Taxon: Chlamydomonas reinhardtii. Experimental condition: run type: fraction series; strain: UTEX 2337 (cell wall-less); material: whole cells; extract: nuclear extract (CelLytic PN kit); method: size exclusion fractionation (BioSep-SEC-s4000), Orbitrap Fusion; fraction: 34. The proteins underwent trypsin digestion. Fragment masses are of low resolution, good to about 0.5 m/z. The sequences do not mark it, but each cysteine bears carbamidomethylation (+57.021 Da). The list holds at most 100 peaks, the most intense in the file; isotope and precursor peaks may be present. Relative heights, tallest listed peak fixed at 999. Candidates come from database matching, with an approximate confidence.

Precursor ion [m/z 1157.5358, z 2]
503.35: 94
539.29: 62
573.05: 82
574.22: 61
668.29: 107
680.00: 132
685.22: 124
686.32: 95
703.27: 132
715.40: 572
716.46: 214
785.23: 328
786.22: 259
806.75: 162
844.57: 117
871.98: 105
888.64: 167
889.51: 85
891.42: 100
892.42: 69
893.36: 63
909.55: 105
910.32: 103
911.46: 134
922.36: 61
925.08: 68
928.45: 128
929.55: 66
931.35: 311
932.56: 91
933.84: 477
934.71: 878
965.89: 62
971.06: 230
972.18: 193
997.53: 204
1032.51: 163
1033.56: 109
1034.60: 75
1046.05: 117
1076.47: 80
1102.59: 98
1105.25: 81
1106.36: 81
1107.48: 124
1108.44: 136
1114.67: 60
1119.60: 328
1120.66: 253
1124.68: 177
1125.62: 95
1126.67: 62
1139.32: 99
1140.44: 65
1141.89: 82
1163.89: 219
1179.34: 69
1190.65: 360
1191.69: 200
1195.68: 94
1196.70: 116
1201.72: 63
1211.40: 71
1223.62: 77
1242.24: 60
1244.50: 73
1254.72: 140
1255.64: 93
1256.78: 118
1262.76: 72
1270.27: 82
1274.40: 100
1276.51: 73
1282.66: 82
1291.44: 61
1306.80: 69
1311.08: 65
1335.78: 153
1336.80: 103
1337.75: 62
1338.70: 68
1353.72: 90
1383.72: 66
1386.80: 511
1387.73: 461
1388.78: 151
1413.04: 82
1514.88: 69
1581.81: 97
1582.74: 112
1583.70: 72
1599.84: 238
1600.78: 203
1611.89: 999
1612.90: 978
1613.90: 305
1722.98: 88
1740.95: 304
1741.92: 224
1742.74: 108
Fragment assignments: 503.35 [y5]; 703.27 [b7]; 715.40 [y7]; 716.46 [y7+i]; 806.75 [y16^2]; 844.57 [y8]; 911.46 [b9-NH3]; 928.45 [b9]; 929.55 [b9+i]; 931.35 [y9]; 997.53 [a10]; 1032.51 [y10]; 1033.56 [y10+i]; 1102.59 [y11-NH3]; 1119.60 [y11]; 1120.66 [y11+i]; 1124.68 [b11]; 1125.62 [b11+i]; 1190.65 [y12]; 1191.69 [y12+i]; 1195.68 [b12]; 1254.72 [a13]; 1282.66 [b13]; 1383.72 [b14]; 1386.80 [y14]; 1387.73 [y14+i]; 1514.88 [y15]; 1581.81 [b16-H2O]; 1582.74 [b16-NH3]; 1583.70 [b16-NH3+i]; 1599.84 [b16]; 1600.78 [b16+i]; 1611.89 [y16]; 1612.90 [y16+i]; 1740.95 [y17]; 1741.92 [y17+i]
Peptide: SSADNVEPQPVASTSEPDASGLR, probability 0.99
Molecular formula: C94H152N28O40 | Intensity explained: 52% | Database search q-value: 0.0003 | Neutral mass: 2313.057 Da | Order taken from the database: S1-V6, P10-V11, P17-D18, A19-R23